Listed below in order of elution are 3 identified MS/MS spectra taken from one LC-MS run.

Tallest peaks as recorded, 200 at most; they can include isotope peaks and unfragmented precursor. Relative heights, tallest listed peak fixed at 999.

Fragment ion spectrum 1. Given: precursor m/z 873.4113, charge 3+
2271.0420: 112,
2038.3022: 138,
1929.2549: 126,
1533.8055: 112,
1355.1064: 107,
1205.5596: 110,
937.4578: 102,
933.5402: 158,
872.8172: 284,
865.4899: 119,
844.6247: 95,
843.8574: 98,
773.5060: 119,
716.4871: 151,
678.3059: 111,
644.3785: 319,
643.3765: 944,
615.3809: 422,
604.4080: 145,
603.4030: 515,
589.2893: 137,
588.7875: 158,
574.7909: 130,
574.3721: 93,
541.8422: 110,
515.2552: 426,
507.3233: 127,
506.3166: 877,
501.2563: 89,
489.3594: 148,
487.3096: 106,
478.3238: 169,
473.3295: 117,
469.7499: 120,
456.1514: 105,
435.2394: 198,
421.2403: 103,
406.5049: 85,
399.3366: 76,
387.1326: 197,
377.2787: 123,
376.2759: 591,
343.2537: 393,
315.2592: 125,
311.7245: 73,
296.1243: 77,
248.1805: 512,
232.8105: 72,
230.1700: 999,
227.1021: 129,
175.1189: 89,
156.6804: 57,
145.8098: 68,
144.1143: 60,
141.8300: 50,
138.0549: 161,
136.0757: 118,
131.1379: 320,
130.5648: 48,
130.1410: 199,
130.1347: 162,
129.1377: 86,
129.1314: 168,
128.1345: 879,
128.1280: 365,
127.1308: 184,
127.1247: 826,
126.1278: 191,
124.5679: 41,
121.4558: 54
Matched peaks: [(376.2759, "y1 +K(tmt)"), (489.3594, "y2 +L"), (603.4030, "y3 +N"), (716.4871, "y4 +L"), (773.5060, "y5 +G"), (933.5402, "y6 +C(cam)"), (343.2537, "b1 +(tmt)-L"), (506.3166, "b2 +Y"), (643.3765, "b3 +H"), (435.2394, "b5++ +PE"), (515.2552, "b6++ +C(cam)"), (588.7875, "b7++ +F"), (315.2592, "a1"), (478.3238, "a2"), (615.3809, "a3"), (227.1021, "internal PE"), (387.1326, "internal PEC(cam)"), (136.0757, "immonium Y"), (230.1700, "whole tag"), (126.1278, "reporter"), (127.1247, "reporter"), (127.1308, "reporter"), (128.1280, "reporter"), (128.1345, "reporter"), (129.1314, "reporter"), (129.1377, "reporter"), (130.1347, "reporter"), (130.1410, "reporter"), (131.1379, "reporter"), (377.2787, "y1 isotope"), (507.3233, "b2 isotope"), (589.2893, "b7++ isotope"), (604.4080, "y3 isotope"), (644.3785, "b3 isotope")]
Best match: (tmt)-LYHPEC(cam)FM(ox)C(cam)SDC(cam)GLNLK(tmt)
Match probability: 0.99
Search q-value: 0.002

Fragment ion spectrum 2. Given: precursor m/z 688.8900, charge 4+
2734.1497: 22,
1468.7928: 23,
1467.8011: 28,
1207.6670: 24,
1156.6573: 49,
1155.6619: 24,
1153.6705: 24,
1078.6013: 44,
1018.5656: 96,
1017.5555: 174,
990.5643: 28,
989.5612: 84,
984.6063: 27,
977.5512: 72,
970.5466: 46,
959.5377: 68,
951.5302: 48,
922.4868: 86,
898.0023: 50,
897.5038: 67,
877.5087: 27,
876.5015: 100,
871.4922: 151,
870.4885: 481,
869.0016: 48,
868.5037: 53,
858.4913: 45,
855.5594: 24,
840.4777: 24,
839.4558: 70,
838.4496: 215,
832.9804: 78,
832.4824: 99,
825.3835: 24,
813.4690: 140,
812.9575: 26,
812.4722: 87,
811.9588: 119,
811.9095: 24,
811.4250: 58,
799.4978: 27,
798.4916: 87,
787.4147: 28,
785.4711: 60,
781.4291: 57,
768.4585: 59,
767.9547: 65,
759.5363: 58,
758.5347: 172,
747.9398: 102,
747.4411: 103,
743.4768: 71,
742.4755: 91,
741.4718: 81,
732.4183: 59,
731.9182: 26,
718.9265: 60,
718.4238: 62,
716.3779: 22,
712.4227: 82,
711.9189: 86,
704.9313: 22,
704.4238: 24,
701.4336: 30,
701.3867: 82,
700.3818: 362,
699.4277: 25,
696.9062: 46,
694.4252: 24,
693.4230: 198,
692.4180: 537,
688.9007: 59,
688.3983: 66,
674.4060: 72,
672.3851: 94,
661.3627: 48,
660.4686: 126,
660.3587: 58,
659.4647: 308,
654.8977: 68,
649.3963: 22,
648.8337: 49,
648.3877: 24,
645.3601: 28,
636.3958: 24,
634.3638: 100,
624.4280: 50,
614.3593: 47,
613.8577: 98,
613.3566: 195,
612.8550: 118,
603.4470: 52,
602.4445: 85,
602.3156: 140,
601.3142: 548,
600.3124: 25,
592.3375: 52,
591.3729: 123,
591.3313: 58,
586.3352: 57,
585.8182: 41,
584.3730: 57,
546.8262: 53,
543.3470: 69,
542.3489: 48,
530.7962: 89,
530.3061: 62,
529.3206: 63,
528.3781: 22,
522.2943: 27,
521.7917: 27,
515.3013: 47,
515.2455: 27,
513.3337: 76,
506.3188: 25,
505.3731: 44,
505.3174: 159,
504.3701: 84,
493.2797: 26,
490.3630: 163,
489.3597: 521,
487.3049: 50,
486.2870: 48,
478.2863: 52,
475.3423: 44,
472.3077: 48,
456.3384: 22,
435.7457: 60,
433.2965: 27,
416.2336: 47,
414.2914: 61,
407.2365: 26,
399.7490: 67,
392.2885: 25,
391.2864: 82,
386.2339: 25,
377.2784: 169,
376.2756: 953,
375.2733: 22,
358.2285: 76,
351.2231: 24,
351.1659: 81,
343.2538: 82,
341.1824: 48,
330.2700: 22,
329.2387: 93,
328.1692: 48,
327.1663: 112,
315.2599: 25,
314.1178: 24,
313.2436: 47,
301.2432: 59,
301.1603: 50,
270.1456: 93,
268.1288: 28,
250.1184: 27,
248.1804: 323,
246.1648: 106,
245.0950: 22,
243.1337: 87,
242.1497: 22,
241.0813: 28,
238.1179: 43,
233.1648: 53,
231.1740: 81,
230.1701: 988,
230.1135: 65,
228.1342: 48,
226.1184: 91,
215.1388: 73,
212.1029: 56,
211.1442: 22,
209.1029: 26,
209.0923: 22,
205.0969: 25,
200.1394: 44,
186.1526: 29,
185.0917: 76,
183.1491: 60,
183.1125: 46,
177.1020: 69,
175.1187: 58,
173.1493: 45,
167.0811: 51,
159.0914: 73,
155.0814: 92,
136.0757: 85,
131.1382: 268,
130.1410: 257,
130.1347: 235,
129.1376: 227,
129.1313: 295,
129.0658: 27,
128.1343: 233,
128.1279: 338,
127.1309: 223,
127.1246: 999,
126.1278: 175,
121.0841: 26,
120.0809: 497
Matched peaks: [(376.2756, "y1 +K(tmt)"), (505.3174, "y2 +E"), (634.3638, "y3 +E"), (781.4291, "y4 +F"), (838.4496, "y5 +G"), (951.5302, "y6 +I"), (654.8977, "y7++ +K(tmt)"), (711.9189, "y8++ +N"), (747.4411, "y9++ +A"), (811.9588, "y10++ +E"), (868.5037, "y11++ +L"), (970.5466, "y13++ +GF"), (358.2285, "b1 +(tmt)-Q"), (486.2870, "b2 +Q"), (601.3142, "b3 +D"), (700.3818, "b4 +V"), (813.4690, "b5 +L"), (870.4885, "b6 +G"), (1017.5555, "b7 +F"), (487.3049, "y2-H2O"), (672.3851, "a4"), (785.4711, "a5"), (989.5612, "a7"), (543.3470, "internal ANK(tmt)"), (120.0809, "immonium F"), (230.1701, "whole tag"), (126.1278, "reporter"), (127.1246, "reporter"), (127.1309, "reporter"), (128.1279, "reporter"), (128.1343, "reporter"), (129.1313, "reporter"), (129.1376, "reporter"), (130.1347, "reporter"), (130.1410, "reporter"), (131.1382, "reporter"), (121.0841, "immonium F isotope"), (231.1740, "whole tag isotope"), (377.2784, "y1 isotope"), (506.3188, "y2 isotope"), (602.3156, "b3 isotope"), (701.3867, "b4 isotope"), (712.4227, "y8++ isotope"), (747.9398, "y9++ isotope"), (839.4558, "y5 isotope"), (869.0016, "y11++ isotope"), (871.4922, "b6 isotope"), (990.5643, "a7 isotope"), (1018.5656, "b7 isotope")]
Best match: (tmt)-QQDVLGFLEANK(tmt)IGFEEK(tmt)
Match probability: 0.99
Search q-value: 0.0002

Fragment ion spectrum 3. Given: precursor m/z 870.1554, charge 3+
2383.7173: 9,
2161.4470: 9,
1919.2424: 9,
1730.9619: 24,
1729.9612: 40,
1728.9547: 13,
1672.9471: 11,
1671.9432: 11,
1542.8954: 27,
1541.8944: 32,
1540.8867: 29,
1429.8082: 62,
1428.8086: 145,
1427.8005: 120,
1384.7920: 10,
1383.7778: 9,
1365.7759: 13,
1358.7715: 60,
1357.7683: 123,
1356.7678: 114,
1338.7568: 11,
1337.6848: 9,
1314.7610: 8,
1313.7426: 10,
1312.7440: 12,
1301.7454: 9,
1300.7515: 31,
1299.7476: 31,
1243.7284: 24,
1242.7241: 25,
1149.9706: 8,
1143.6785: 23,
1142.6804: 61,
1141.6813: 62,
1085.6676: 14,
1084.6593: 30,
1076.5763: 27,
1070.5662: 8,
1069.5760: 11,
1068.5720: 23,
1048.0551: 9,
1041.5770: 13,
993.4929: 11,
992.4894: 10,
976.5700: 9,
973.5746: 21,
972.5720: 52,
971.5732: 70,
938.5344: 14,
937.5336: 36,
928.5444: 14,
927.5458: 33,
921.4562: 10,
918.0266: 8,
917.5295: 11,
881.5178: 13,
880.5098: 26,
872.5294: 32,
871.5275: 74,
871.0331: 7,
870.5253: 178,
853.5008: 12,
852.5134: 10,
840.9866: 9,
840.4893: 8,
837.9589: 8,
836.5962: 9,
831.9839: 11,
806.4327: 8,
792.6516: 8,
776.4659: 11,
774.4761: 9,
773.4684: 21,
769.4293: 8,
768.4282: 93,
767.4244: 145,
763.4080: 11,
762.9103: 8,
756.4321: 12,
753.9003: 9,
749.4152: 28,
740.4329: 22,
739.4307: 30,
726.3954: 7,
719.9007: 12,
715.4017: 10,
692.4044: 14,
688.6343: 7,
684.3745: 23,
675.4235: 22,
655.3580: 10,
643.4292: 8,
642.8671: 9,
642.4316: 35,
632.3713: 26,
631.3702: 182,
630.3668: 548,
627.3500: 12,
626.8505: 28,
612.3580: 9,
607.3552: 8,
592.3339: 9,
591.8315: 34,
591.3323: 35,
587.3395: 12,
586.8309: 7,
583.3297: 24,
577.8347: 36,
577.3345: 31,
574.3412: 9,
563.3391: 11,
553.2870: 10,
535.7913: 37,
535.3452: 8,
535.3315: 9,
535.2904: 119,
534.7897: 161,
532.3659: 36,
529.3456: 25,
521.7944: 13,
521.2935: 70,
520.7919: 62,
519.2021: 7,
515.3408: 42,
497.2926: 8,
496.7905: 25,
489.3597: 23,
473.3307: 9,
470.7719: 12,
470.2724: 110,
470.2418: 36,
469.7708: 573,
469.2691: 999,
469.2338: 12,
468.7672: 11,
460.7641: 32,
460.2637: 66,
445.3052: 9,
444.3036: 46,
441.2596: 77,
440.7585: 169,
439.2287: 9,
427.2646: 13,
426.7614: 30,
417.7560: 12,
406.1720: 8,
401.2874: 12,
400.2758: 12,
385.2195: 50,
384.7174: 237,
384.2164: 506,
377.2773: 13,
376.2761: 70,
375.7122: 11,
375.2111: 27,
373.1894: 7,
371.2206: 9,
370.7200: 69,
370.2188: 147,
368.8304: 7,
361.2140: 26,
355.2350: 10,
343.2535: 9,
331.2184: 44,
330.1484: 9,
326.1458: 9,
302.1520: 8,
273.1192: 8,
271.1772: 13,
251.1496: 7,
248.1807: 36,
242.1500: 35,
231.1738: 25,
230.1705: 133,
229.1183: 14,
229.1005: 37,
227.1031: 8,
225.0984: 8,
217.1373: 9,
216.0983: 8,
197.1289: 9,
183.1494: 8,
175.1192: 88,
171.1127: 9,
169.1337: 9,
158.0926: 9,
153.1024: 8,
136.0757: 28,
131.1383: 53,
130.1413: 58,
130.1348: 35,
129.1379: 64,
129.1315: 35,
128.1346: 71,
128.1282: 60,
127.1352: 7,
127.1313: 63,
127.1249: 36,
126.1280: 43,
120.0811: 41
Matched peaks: [(175.1192, "y1 +R"), (401.2874, "y3 +LI"), (529.3456, "y4 +Q"), (642.4316, "y5 +L"), (773.4684, "y6 +M"), (971.5732, "y8 +TP"), (1084.6593, "y9 +I"), (1141.6813, "y10 +G"), (1242.7241, "y11 +T"), (1299.7476, "y12 +G"), (1356.7678, "y13 +G"), (1427.8005, "y14 +A"), (1540.8867, "y15 +I"), (1671.9432, "y16 +M"), (1728.9547, "y17 +G"), (331.2184, "b1 +(tmt)-T"), (444.3036, "b2 +L"), (515.3408, "b3 +A"), (630.3668, "b4 +D"), (767.4244, "b5 +H"), (384.2164, "b5++"), (880.5098, "b6 +L"), (440.7585, "b6++"), (937.5336, "b7 +G"), (469.2691, "b7++"), (1068.5720, "b8 +M"), (534.7897, "b8++"), (591.3323, "b9++ +I"), (626.8505, "b10++ +A"), (655.3580, "b11++ +G"), (762.9103, "b14++ +GTG"), (158.0926, "y1-NH3"), (271.1772, "y2-NH3"), (853.5008, "y7-NH3"), (1338.7568, "y13-H2O"), (612.3580, "b4-H2O"), (749.4152, "b5-H2O"), (375.2111, "b5-H2O++"), (460.2637, "b7-H2O++"), (753.9003, "b14-H2O++"), (739.4307, "a5"), (852.5134, "a6"), (171.1127, "internal LG"), (216.0983, "internal GGT"), (229.1005, "internal PM"), (242.1500, "internal LQ"), (251.1496, "internal HL"), (273.1192, "internal GGTG"), (302.1520, "internal LGM"), (330.1484, "internal TPM"), (355.2350, "internal LQL"), (373.1894, "internal MLQ"), (470.2418, "internal PMLQ"), (583.3297, "internal PMLQL"), (230.1705, "whole tag"), (126.1280, "reporter"), (127.1249, "reporter"), (127.1313, "reporter"), (127.1352, "reporter"), (128.1282, "reporter"), (128.1346, "reporter"), (129.1315, "reporter"), (129.1379, "reporter"), (130.1348, "reporter"), (130.1413, "reporter"), (131.1383, "reporter"), (231.1738, "whole tag isotope"), (375.7122, "b5-H2O++ isotope"), (384.7174, "b5++ isotope"), (385.2195, "b5++ 2nd isotope"), (441.2596, "b6++ isotope"), (445.3052, "b2 isotope"), (460.7641, "b7-H2O++ isotope"), (469.7708, "b7++ isotope"), (470.2724, "b7++ 2nd isotope"), (470.7719, "b7++ 3rd isotope"), (535.2904, "b8++ isotope"), (535.7913, "b8++ 2nd isotope"), (591.8315, "b9++ isotope"), (592.3339, "b9++ 2nd isotope"), (627.3500, "b10++ isotope"), (631.3702, "b4 isotope"), (632.3713, "b4 2nd isotope"), (643.4292, "y5 isotope"), (740.4329, "a5 isotope"), (763.4080, "b14++ isotope"), (768.4282, "b5 isotope"), (769.4293, "b5 2nd isotope"), (774.4761, "y6 isotope"), (881.5178, "b6 isotope"), (938.5344, "b7 isotope"), (972.5720, "y8 isotope"), (973.5746, "y8 2nd isotope"), (1069.5760, "b8 isotope"), (1085.6676, "y9 isotope"), (1142.6804, "y10 isotope"), (1143.6785, "y10 2nd isotope"), (1243.7284, "y11 isotope"), (1300.7515, "y12 isotope"), (1301.7454, "y12 2nd isotope"), (1357.7683, "y13 isotope"), (1358.7715, "y13 2nd isotope"), (1428.8086, "y14 isotope"), (1429.8082, "y14 2nd isotope"), (1541.8944, "y15 isotope"), (1542.8954, "y15 2nd isotope"), (1672.9471, "y16 isotope")]
Best match: (tmt)-TLADHLGMIAGGTGITPMLQLIR
Match probability: 0.99
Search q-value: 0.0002

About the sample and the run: Sampled organism(s): Homo sapiens. The digesting enzyme was trypsin. Spectra from Q Exactive, fragmentation method HCD.